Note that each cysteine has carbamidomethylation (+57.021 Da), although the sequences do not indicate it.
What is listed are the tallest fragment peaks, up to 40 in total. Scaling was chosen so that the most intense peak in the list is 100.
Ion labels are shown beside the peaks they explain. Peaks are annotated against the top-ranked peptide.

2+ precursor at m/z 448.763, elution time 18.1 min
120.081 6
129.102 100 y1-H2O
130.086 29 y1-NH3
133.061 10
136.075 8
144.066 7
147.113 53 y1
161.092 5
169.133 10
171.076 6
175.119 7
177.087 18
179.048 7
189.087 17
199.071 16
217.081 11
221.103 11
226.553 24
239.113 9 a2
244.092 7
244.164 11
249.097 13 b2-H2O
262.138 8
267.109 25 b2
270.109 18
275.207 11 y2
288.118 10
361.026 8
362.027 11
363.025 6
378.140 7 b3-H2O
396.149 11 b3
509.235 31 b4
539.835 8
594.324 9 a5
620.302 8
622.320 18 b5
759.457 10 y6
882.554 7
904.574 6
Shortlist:
1. HEELLKK - 50%
2. HEELIKK - 50%
The sequence fits with Ile and with Leu.
Measured neutral mass: 895.511 Da

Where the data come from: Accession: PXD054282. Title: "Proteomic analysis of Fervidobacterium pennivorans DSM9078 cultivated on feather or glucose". Material from Fervidobacterium pennivorans DSM 9078 was analysed. Recorded for this sample: strain: DSM 9078; genome: CP003260. Protein cleavage by trypsin. Which instrument? Orbitrap Exploris 480.